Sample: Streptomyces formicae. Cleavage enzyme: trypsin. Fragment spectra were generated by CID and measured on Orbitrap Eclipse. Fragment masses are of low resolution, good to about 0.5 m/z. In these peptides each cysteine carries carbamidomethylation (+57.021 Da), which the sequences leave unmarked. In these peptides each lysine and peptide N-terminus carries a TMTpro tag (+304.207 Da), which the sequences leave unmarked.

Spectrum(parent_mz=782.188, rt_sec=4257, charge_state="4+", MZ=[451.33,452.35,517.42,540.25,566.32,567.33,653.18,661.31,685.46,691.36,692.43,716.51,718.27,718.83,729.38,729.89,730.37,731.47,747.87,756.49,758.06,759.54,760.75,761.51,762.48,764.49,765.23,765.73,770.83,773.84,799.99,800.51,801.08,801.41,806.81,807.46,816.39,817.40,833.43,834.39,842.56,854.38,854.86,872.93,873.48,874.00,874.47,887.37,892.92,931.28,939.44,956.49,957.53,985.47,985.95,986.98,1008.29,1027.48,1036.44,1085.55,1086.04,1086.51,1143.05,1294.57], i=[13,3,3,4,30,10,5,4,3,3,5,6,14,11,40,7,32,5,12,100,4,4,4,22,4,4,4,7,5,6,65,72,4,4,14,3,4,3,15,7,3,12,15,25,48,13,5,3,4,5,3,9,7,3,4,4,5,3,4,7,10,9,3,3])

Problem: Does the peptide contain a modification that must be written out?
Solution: No modification to report.

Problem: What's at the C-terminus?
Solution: Lysine (K).

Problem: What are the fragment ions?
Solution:
451.33,y_1 +K
566.32,y_2 +D
729.38,y_3 +Y
842.56,y_4 +L
956.49,y_5 +N
691.36,y_10++
718.27,b_4
833.43,b_5 +D
873.48,b_11++
1086.04,b_16++
816.39,b_5-NH3
452.35,y_1 13C
567.33,y_2 13C
834.39,b_5 13C
957.53,y_5 13C

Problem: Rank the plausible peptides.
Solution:
1. DGIQDPGEKPVPGATVNLYDK	0.99